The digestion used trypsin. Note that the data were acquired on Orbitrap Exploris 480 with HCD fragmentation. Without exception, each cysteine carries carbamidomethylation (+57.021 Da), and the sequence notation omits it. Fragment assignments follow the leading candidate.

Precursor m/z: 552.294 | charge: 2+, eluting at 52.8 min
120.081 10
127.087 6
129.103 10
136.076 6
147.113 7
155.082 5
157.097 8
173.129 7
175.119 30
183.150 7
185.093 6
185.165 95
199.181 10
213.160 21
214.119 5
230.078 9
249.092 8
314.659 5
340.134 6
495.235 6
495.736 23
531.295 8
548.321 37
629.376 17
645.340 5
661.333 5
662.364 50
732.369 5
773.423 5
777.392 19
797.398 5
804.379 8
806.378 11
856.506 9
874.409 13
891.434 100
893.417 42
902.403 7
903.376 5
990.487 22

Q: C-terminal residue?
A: Arginine, i.e. R.

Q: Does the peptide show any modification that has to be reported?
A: No reportable modification.

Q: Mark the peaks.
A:
mz,ion
136.076,Imm-Y
175.119,y(1)
185.165,a(2)
213.160,b(2)
214.119,internal VN
230.078,internal ND
531.295,y(4)-NH3
548.321,y(4)
645.340,y(5)-NH3
662.364,y(5)
777.392,y(6)
874.409,y(7)-NH3
891.434,y(7)

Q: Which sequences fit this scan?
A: {"LVNDNPYIR": "99%"}